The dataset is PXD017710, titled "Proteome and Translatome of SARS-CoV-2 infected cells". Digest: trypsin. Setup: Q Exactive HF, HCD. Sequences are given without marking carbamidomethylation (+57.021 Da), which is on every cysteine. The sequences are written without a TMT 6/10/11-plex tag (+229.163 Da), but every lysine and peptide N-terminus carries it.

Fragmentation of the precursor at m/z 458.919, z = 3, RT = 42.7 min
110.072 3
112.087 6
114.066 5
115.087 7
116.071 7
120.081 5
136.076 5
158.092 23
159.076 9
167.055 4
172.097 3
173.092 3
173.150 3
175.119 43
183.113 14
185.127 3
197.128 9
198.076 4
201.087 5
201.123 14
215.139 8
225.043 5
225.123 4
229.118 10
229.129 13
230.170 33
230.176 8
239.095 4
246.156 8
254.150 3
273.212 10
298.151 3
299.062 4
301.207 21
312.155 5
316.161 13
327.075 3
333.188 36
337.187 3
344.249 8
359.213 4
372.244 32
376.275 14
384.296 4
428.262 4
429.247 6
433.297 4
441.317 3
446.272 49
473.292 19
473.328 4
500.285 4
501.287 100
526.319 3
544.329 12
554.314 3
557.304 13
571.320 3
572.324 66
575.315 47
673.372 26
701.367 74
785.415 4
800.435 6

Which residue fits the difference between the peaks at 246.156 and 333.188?
The residue mass of serine (S) is 87.032, which matches the gap of 87.032.

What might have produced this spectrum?
AAEAEVELSAR
Conf.: 0.99

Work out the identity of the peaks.
112.087 = Imm-R-NH3, 158.092 = y1-NH3, 159.076 = int(SA), 173.092 = int(AE-CO), 175.119 = y1, 183.113 = int(LS-H2O), 201.087 = int(AE), 201.123 = int(LS), 229.118 = int(EV), 229.129 = y2-NH3, 230.170 = tag ion, 246.156 = y2, 273.212 = a1, 301.207 = b1, 316.161 = y3-NH3, 333.188 = y3, 344.249 = a2, 372.244 = b2, 428.262 = y4-H2O, 429.247 = y4-NH3, 446.272 = y4, 473.292 = a3, 501.287 = b3, 544.329 = a4, 554.314 = b4-H2O, 557.304 = y5-H2O, 572.324 = b4, 575.315 = y5, 673.372 = a5, 701.367 = b5, 785.415 = y7-H2O, 800.435 = b6

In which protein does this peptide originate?
Aldehyde dehydrogenase family 16 member A1 (ALDH16A1, Q8IZ83), residues 619 to 629.

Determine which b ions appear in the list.
b1, b2, b3, b4, b5 and b6.

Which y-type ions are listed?
y1, y2, y3, y4 and y5.